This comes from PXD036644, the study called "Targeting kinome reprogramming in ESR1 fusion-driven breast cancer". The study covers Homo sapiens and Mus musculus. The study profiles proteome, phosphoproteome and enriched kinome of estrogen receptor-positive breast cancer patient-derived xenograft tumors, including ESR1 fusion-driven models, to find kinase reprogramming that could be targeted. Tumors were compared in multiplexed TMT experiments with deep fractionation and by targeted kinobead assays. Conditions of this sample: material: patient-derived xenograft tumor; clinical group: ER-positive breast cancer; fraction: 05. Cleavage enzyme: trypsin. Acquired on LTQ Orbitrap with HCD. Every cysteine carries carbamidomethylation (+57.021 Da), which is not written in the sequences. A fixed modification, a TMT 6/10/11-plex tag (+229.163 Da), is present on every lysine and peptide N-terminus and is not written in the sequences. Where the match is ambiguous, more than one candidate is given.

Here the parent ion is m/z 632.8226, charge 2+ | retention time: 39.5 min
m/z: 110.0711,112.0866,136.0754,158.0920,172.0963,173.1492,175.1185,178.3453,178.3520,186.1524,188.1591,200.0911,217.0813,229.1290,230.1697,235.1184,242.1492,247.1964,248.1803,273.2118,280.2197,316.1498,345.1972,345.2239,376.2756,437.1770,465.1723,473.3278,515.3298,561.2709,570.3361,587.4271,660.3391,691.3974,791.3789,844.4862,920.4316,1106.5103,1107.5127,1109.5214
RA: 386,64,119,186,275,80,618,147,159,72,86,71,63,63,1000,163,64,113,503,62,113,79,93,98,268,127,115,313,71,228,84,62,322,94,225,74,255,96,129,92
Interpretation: DSEVMEVAR
Estimated confidence: 0.99
Other possibilities: nothing close
Modified residues: only the fixed ones | Monoisotopic mass: 1263.6332 Da | Backbone bonds with an ion: 6 of 8 | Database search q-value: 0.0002 | Source protein: A-kinase anchor protein 12 (Akap12, Q9WTQ5) | Protein positions: 1271-1279 | Protein's organism: Mus musculus | Observed mass: 1263.631 Da | Order taken from the database: S2-E3, V7-A8
Assigned peaks: 230.17 is cleaved tag | 175.12 is y(1) | 660.34 is b(4) | 561.27 is b(3) | 791.38 is b(5) | 158.09 is y(1)-NH3 | 345.22 is y(3) | 345.20 is b(1) | 316.15 is internal-SEV | 112.09 is Imm-R-NH3 | 229.13 is y(2)-NH3